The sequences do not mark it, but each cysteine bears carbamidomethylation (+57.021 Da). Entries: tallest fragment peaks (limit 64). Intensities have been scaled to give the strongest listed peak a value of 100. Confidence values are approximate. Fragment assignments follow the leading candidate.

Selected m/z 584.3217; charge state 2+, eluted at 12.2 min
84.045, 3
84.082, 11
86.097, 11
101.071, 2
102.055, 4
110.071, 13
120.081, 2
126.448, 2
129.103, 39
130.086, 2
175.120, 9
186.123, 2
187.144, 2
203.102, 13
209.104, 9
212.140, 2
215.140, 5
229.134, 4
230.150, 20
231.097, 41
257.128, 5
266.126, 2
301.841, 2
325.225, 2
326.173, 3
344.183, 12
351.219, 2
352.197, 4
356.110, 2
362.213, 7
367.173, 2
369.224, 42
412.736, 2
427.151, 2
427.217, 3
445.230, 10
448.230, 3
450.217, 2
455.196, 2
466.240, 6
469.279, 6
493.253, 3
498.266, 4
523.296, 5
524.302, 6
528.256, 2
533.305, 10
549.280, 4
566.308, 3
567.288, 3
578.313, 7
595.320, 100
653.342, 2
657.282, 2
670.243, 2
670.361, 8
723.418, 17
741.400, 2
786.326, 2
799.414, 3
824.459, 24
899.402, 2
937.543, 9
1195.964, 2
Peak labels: 84.045 = imm. E-H2O, 84.082 = imm. K-NH3, 86.097 = imm. L/I, 102.055 = imm. E, 175.120 = y1+, 187.144 = int LT-CO, 203.102 = a2+, 212.140 = int TK-H2O, 215.140 = int LT, 230.150 = int TK, 231.097 = b2+, 326.173 = b3-H2O+, 344.183 = b3+, 352.197 = y3-NH3+, 362.213 = y6++, 369.224 = y3+, 412.736 = y7++, 427.217 = b4-H2O+, 445.230 = b4+, 469.279 = y8++, 498.266 = y4+, 595.320 = y5+, 653.342 = b6-NH3+, 723.418 = y6+, 799.414 = b7+, 824.459 = y7+, 937.543 = y8+
Peptide: TELTKPEPPR
Probability: 0.99
Next best: none in contention
Mods: none
Intensity explained: 68%
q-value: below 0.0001
Protein match: Filamentation protein (SMACR_00146, A0A8S8ZG80)
Species: Sordaria macrospora
Neutral mass: 1166.629 Da

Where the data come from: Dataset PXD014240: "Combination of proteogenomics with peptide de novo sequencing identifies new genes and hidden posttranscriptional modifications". The sample analysed here came from Sordaria macrospora. The sample: strain: R19027 (wild type); genotype: wild type; genome: PRJNA391581; material: mycelium; time: 7 days; medium: BMM liquid medium; method: trypsin digestion, pH 8. Peptides were produced with trypsin as the protease.